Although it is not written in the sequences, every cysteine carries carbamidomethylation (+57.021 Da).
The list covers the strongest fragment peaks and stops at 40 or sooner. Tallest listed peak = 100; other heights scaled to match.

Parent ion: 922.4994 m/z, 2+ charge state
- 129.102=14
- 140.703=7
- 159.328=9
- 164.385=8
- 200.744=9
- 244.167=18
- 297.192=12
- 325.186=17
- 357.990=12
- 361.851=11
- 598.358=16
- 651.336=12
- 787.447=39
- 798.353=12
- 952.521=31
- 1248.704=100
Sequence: AAEPVQPAKPQEPEKPK
Estimated confidence: 90%
Mods: none
Molecular formula: C82H134N22O26
Monoisotopic mass: 1842.9840 Da
Error: +0.2 ppm
Matched intensity: 63%
Source protein: Zinc finger protein on ecdysone puffs isoform X1 (LOC113494806, A0A7E5VLA1)
Location: 600-616
Protein's organism: Trichoplusia ni
Neutral mass: 1842.984 Da
Annotation: 129.102 [y1-H2O] | 244.167 [y2] | 297.192 [internal PAK] | 325.186 [internal PVQ] | 598.358 [y5] | 952.521 [y8] | 1248.704 [y11]

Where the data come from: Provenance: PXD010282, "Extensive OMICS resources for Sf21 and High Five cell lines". Species listed for the study: Spodoptera frugiperda and Trichoplusia ni. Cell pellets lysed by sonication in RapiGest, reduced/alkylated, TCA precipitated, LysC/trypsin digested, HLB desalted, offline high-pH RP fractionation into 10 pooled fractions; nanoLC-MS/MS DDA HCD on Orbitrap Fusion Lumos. The sample: strain: High Five; material: cells; extract: tryptic peptides, high pH reversed-phase prefractionated; method: MaxQuant Andromeda peak list, HCD FTMS. The peptides result from digestion with trypsin. Fragments with a clear isotope pattern were recalculated as singly charged ions.